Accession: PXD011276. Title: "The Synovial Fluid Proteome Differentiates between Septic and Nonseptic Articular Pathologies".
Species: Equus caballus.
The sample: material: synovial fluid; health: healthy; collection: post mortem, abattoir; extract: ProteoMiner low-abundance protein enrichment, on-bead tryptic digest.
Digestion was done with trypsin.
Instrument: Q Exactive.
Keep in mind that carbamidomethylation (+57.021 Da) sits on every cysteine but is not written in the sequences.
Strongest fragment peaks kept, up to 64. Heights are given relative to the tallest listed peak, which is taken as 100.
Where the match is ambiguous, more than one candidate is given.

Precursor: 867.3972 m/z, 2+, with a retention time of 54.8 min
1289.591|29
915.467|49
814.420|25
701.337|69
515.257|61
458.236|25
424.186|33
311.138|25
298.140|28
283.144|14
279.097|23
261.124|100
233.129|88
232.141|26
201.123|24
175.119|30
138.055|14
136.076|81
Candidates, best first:
* DSLEDCVTIWGPEGR | 99%
Modifications: only the fixed ones
Bond coverage: 8 of 14
Measured neutral mass: 1732.780 Da
Order not shown by the fragments: D1-E4, D5-V7, P12-E13
Peak annotations: y6 701.337, y5 515.257, y8 915.467, y1 175.119, y11 1289.591, b3-H2O 298.140, y2 232.141, y7 814.420, y4 458.236, int. SL 201.123